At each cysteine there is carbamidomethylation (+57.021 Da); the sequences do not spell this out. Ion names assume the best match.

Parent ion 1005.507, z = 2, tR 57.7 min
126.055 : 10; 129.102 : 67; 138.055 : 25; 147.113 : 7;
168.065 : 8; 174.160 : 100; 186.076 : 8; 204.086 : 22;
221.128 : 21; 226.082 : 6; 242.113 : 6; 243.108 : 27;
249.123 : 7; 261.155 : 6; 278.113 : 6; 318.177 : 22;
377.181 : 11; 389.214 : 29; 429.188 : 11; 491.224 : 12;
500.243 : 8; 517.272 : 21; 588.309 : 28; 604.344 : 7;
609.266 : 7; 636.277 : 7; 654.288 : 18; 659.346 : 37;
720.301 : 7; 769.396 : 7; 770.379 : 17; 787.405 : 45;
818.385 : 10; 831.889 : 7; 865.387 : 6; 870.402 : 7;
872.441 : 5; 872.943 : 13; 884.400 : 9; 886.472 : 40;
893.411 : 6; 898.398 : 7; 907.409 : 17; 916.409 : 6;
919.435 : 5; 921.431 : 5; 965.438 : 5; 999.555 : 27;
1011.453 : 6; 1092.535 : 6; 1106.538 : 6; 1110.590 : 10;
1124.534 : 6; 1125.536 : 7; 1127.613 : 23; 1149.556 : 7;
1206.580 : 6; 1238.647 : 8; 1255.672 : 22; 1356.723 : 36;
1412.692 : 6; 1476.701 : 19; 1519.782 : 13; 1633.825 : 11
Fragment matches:
y1-18: 129.102
y8: 787.405
y9: 886.472
y7: 659.346
y13: 1356.723
y4: 389.214
y6: 588.309
QN internal: 243.108
y10: 999.555
y11: 1127.613
y3: 318.177
y12: 1255.672
y5: 517.272
a2: 221.128
b13-17: 1476.701
b5: 654.288
y8-17: 770.379
y14: 1519.782
b4: 491.224
b3: 377.181
y15: 1633.825
y11-17: 1110.590
y12-17: 1238.647
y5-17: 500.243
b2: 249.123
y1: 147.113
b9+i: 1125.536
b5-18: 636.277
NY internal: 278.113
y2: 261.155
b7-18: 865.387
b9: 1124.534
b10-17: 1206.580
b8: 1011.453
y16-18^2: 872.441
First choice: TFQNYTQQLVQAAQAGNK
Confidence: 99%
Alternative assignments: n/a
Calculated mass: 2008.9967 Da
Bond coverage: 16 of 17
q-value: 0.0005
Measured neutral mass: 2008.999 Da
Order taken from the database: T1-F2

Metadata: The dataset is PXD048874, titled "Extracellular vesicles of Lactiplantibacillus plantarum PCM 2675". EVs from cells on MRS agar by differential centrifugation; 20 µg protein in SDS Tris buffer, sonicated, TCA precipitated, Trypsin/Lys-C digested; nanoLC (UltiMate 3000) with Q Exactive HF, data-dependent MS/MS. Conditions of this sample: organism: Lactiplantibacillus plantarum; strain: PCM 2675; material: extracellular vesicles; medium: MRS agar. Enzyme: trypsin. MS instrument: Q Exactive HF.